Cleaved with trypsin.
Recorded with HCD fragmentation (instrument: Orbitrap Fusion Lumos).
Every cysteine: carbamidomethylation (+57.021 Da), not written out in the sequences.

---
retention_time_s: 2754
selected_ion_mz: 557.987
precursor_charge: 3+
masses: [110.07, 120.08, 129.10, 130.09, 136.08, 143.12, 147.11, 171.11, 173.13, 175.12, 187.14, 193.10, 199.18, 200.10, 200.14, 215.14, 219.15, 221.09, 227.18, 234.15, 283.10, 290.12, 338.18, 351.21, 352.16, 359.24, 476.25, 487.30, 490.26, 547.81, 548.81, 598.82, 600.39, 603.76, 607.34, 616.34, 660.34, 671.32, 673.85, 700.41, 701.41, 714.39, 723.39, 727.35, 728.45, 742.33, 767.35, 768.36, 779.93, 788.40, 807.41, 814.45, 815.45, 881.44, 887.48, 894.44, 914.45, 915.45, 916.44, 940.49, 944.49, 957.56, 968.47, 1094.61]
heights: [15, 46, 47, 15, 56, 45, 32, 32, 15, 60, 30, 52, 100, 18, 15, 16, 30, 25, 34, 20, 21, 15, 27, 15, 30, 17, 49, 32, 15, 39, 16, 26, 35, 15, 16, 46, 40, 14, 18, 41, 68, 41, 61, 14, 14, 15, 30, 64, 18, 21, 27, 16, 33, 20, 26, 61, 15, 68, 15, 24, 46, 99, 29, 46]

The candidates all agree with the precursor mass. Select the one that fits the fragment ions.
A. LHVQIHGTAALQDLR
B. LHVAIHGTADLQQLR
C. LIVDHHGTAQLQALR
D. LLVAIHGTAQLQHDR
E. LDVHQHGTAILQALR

Answer: C, LIVDHHGTAQLQALR.

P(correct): 0.99
Peak labels: a2 199.18, y9 957.56, y13²⁺ 723.39, y1 175.12, y11²⁺ 616.34, b9 944.49, y10 1094.61, y13-H2O²⁺ 714.39, y10²⁺ 547.81, y5 600.39, b2 227.18, y4 487.30, internal-VDH 352.16, y14²⁺ 779.93, y12²⁺ 673.85, y3 359.24, y11-H2O²⁺ 607.34, Imm-H 110.07, y6 728.45